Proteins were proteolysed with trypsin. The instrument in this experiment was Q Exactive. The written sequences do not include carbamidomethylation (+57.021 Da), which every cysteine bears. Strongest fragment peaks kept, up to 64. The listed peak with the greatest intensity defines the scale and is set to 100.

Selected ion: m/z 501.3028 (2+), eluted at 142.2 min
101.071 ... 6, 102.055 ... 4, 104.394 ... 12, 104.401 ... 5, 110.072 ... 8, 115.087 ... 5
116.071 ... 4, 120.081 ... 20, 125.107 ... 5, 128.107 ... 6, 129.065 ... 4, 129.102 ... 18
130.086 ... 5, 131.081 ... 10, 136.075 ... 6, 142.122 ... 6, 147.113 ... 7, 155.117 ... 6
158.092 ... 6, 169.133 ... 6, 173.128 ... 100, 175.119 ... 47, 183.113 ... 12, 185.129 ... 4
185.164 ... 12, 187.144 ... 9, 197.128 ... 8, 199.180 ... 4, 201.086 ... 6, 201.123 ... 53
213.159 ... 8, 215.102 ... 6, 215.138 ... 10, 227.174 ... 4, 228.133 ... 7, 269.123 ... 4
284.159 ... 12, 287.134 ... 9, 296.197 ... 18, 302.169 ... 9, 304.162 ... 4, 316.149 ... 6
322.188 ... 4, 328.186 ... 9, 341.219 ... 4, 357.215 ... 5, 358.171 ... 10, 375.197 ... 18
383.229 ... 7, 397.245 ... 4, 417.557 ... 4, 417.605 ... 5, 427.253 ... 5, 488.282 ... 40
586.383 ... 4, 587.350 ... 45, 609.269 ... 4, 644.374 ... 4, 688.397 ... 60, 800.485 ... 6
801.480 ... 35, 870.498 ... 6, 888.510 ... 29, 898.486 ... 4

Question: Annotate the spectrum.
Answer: y1 +R (175.119); y2 +E (304.162); y3 +A (375.197); y4 +I (488.282); y5 +V (587.350); y6 +T (688.397); y7 +L (801.480); y8 +S (888.510); b2 +LS (201.123); y1-NH3 (158.092); y2-NH3 (287.134); y3-NH3 (358.171); y8-H2O (870.498); b2-H2O (183.113); b3-H2O (296.197); b4-H2O (397.245); a2 (173.128); internal IA (185.129); internal VI-CO (185.164); internal LT-CO (187.144); internal LT-H2O (197.128); internal AE (201.086); internal VI (213.159); internal LT (215.138); internal SLT-H2O (284.159); internal SLT (302.169); immonium E (102.055)

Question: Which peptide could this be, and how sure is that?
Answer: LSLTVIAER
P(correct): 0.99

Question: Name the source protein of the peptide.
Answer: TldD/PmbA family protein (L490_1726, A0ABR4REA1), residues 195 to 203.

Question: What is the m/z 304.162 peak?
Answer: m/z 304.162: y2, the last 2 residues (ER), charge 1+.